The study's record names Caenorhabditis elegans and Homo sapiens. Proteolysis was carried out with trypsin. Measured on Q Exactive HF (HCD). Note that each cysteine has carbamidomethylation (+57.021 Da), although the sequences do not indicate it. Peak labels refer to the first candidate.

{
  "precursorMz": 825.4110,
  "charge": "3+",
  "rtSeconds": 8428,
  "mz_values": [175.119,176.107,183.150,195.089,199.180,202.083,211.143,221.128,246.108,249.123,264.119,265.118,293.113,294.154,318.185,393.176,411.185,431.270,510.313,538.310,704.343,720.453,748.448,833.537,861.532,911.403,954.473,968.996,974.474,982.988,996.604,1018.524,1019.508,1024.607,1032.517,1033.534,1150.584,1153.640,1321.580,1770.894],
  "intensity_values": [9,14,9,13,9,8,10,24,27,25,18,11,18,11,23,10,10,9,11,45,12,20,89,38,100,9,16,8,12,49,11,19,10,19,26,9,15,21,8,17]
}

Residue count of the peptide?
It has 22 residues.

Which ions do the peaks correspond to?
264.119 = y3, 411.185 = y4, 704.343 = y7, 1321.580 = y12, 538.310 = b5, 318.185 = b6 2+, 748.448 = b7, 861.532 = b8, 431.270 = b8 2+, 1024.607 = b9, 1153.640 = b10, 1770.894 = b15, 954.473 = b16 2+, 982.988 = b17 2+, 1032.517 = b18 2+, 246.108 = y3-H2O, 393.176 = y4-H2O, 974.474 = b17-NH3 2+, 510.313 = a5, 720.453 = a7, 833.537 = a8, 996.604 = a9, 183.150 = int. PL-CO, 195.089 = int. HG, 202.083 = int. NS, 211.143 = int. PL, 221.128 = int. FT-CO, 249.123 = int. FT, 265.118 = int. YE-CO, 293.113 = int. YE

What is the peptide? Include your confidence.
RPQGVPLIYETNSWEHGVFTGS
Confidence: 99%
Competing matches: none